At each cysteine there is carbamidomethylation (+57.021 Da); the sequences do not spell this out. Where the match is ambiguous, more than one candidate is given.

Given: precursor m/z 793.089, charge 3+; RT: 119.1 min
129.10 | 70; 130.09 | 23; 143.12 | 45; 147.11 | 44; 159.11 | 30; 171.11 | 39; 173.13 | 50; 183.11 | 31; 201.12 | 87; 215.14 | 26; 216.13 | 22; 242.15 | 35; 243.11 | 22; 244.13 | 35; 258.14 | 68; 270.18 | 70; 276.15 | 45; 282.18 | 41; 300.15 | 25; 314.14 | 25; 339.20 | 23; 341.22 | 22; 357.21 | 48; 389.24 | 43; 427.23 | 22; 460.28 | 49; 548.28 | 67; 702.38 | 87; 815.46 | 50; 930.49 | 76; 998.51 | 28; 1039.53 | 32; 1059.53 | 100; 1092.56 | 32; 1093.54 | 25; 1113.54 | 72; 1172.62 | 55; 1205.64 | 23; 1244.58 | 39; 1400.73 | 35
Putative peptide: LSVGIEYSKDLLEDINQAIEK (99%)
Elemental formula: C105H173N25O37; Monoisotopic mass: 2376.2424 Da; Bond coverage: 14 of 20; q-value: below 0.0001; Organism: Helicobacter cinaedi; Order not shown by the fragments: L1-S2, I5-K9, N16-Q17
Peak labels: 129.10 (y1-H2O+), 130.09 (y1-NH3+), 143.12 (internal GI-CO), 147.11 (y1+), 171.11 (internal GI), 173.13 (a2+), 183.11 (b2-H2O+), 201.12 (b2+), 216.13 (internal SK), 243.11 (internal NQ), 244.13 (internal KD), 258.14 (y2-H2O+), 270.18 (internal VGI), 276.15 (y2+), 282.18 (b3-H2O+), 300.15 (internal GIE), 314.14 (internal NQA), 339.20 (b4-H2O+), 357.21 (b4+), 389.24 (y3+), 427.23 (internal INQA), 460.28 (y4+), 702.38 (y6+), 815.46 (y7+), 930.49 (y8+), 1039.53 (y18++), 1059.53 (y9+), 1092.56 (b10+), 1172.62 (y10+), 1205.64 (b11+), 1400.73 (y12+)

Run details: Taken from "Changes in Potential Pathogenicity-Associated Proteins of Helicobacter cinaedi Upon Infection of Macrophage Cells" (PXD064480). The sample was taken from Helicobacter cinaedi CCUG 18818 = ATCC BAA-847. The sample: strain: ATCC BAA-847. The proteins underwent trypsin digestion. For these measurements the instrument was Q Exactive HF.